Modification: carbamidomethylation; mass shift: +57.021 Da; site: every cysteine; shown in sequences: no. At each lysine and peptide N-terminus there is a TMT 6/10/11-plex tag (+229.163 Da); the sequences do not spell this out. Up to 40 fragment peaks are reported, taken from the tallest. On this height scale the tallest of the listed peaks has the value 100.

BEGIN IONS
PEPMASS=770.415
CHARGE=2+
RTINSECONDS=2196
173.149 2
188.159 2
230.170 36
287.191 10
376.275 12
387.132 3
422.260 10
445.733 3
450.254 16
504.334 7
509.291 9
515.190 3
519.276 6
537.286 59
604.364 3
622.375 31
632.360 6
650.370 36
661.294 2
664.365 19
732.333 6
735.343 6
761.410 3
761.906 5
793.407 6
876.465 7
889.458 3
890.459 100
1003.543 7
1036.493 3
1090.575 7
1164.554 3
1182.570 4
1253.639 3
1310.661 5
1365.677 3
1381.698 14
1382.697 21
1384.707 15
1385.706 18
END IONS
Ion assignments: {"y1 +K": 376.275, "y2 +Q": 504.334, "y3 +C": 664.365, "y4 +E": 793.407, "y5 +P": 890.459, "y5^2+": 445.733, "y6 +I": 1003.543, "y7 +S": 1090.575, "y8 +Y": 1253.639, "b1 +G": 287.191, "b2 +Y": 450.254, "b3 +S": 537.286, "b4 +I": 650.370, "b6 +PE": 876.465, "b7 +C": 1036.493, "b8 +Q": 1164.554, "b3-18": 519.276, "b4-18": 632.360, "a2": 422.260, "a3": 509.291, "a4": 622.375, "parent-18^2+": 761.410, "parent-17^2+": 761.906, "int. PEC": 387.132, "int. PECQ": 515.190, "intact tag": 230.170}
Peptide: GYSIPECQK
Est. probability: 0.99
Other candidates: none
PTMs: only the fixed ones
Monoisotopic mass: 1538.8169 Da
Observed mass: 1538.815 Da

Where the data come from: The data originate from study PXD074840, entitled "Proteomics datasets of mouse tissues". Material from Mus musculus was analysed. Digestion was done with trypsin. Instrument used: Orbitrap Exploris 240. Fragmentation used: HCD.